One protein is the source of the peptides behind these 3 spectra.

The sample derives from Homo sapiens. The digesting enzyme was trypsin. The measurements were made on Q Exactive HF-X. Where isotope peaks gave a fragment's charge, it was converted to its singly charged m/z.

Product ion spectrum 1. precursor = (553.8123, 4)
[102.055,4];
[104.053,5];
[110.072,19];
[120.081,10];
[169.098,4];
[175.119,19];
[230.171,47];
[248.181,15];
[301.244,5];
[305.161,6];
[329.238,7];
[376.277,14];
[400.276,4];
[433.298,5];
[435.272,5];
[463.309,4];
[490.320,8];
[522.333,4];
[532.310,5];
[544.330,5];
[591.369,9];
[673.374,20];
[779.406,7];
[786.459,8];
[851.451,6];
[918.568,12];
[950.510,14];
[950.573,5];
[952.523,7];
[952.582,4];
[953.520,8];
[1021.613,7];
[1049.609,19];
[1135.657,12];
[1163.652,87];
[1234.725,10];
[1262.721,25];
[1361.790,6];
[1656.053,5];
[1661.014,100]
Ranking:
  [+229.1629]-K[+229.1629]TETMNVVMETNK[+229.1629]: 0.99
Fragment annotation:
102.055: immonium E
104.053: immonium M
230.171: tag ion
376.277: y1
490.320: y2
591.369: y3
851.451: y5
918.568: b4
1021.613: a5
1049.609: b5
1135.657: a6
1163.652: b6
1234.725: a7
1262.721: b7
1361.790: b8

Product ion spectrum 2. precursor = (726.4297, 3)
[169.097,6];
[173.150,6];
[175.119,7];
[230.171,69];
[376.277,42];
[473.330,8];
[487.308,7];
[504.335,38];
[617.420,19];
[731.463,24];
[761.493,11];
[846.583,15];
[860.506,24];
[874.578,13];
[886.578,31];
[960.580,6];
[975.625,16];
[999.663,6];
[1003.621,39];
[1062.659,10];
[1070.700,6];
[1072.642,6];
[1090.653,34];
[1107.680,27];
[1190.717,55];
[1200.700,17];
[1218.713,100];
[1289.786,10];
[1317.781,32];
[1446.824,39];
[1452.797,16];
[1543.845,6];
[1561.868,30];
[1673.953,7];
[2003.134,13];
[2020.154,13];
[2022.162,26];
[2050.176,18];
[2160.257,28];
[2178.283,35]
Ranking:
  [+229.1629]-SK[+229.1629]SLESQVENLQK[+229.1629]: 0.99
Fragment annotation:
230.171: tag ion
376.277: y1
487.308: y2-NH3
504.335: y2
617.420: y3
731.463: y4
761.493: b3
846.583: a4
860.506: y5
874.578: b4
975.625: a5
1003.621: b5
1062.659: a6
1072.642: b6-H2O
1090.653: b6
1190.717: a7
1200.700: b7-H2O
1218.713: b7
1289.786: a8
1317.781: b8
1446.824: b9
1543.845: b10-NH3
1673.953: b11

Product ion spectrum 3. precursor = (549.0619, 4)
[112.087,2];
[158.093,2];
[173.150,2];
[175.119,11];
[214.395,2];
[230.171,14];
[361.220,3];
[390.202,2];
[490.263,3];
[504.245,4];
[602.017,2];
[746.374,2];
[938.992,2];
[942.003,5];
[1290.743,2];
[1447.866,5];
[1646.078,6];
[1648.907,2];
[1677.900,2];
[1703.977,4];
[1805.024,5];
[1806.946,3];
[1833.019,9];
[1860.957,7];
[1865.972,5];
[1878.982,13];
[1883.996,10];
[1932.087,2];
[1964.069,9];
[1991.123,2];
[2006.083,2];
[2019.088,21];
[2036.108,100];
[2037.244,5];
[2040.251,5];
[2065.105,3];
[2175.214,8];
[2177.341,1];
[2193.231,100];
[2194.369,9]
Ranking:
  [+229.1629]-C[+57.0215]NLENK[+229.1629]K[+229.1629]EEVSR: 0.99
Fragment annotation:
112.087: immonium R-NH3
158.093: y1-NH3
175.119: y1
230.171: tag ion
361.220: y3
390.202: b1
490.263: y4
504.245: b2
602.017: y11+++
746.374: b4
1447.866: y8
1703.977: b8
1805.024: a9
1833.019: b9
1932.087: b10
2193.231: precursor

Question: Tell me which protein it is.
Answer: Nucleoprotein TPR (TPR, P12270).